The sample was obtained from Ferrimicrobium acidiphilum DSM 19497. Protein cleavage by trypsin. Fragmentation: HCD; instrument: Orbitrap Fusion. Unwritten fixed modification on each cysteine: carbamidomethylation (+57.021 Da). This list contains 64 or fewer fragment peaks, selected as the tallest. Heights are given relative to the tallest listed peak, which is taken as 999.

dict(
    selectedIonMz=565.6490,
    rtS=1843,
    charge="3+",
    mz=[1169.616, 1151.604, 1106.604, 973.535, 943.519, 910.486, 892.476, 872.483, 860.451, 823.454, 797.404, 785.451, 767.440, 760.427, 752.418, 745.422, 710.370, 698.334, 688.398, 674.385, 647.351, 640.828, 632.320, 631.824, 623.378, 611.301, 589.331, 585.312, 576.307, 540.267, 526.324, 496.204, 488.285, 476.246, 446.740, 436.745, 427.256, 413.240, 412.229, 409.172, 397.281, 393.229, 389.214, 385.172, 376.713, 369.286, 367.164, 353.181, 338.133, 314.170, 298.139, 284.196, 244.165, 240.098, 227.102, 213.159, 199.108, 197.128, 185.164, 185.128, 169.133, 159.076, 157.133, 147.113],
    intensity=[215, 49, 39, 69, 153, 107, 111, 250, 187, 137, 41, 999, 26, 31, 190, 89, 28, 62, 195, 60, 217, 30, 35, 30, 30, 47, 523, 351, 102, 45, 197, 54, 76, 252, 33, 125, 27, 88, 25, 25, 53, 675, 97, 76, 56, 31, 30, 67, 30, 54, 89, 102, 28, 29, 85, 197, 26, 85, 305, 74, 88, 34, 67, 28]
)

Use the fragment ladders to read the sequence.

For the precursor at m/z 565.6490 in charge state 3+, the neutral mass is 1693.925 Da.

From a start of water plus a proton (19.018), the y ions read from the C-terminal end:
y1 147.113: +128.095 = K
y ion 389.214: +242.101 = a gap, perhaps N + Q
y ion 476.246: +87.032 = S
y ion 589.331: +113.085 = L/I
y ion 688.398: +99.067 = V
y ion 785.451: +97.053 = P
y ion 872.483: +87.032 = S
y ion 943.519: +71.036 = A
y ion 1169.616: +226.097 = a gap, perhaps E + P
Last y ion to MH+: 525.32 = a gap, left open

From a start of one proton (1.007), the b ions read from the N-terminal end:
b2 213.159: +212.152 = a gap, perhaps L/I + V
b3 284.196: +71.037 = A
b4 397.281: +113.085 = L/I
b5 526.324: +129.043 = E
b6 623.378: +97.054 = P
b7 752.418: +129.040 = E
b8 823.454: +71.036 = A
b9 910.486: +87.032 = S
b11 1106.604: +196.118 = a gap, perhaps P + V

The steps fix [212.152 Da]ALEPEASPVLS[242.101 Da]K, where a mass stands for residues that they leave open. Any L could be I.

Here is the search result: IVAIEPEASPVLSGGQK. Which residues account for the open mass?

212.152 = IV (calculated 212.152)
242.101 = GGQ (calculated 242.102)
The peptide's calculated mass is 1693.925 Da.

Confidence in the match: secure
What each peak is: 785.451 (y8); 393.229 (y8^2+); 589.331 (y6); 585.312 (y12^2+); 185.164 (a2); 476.246 (y5); 872.483 (y9); 1169.616 (y12); 213.159 (b2); 526.324 (b5); 688.398 (y7); 752.418 (b7); 943.519 (y10); 823.454 (b8); 436.745 (y9^2+); 892.476 (b9-18); 910.486 (b9); 284.196 (b3); 576.307 (y12-18^2+); 389.214 (y4); 298.139 (int(PEA)); 169.133 (int(PV-28)); 413.240 (int(VAIE)); 197.128 (int(PV)); 227.102 (int(EP)); 385.172 (int(PEAS)); 185.128 (int(AI)); 157.133 (int(AI-28)); 314.170 (int(AIE)); 397.281 (b4); 1151.604 (y12-18); 1106.604 (b11); 369.286 (a4); 640.828 (y13-18^2+); 623.378 (b6); 147.113 (y1); 199.108 (int(EP-28)); 767.440 (y8-18)
Probably mixed in: SALDASVPFPK, charge 2, m/z 566.31; its peaks: 159.076 (b2); 244.165 (y2); 488.285 (y4); 674.385 (y6); 745.422 (y7); 860.451 (y8); 973.535 (y9)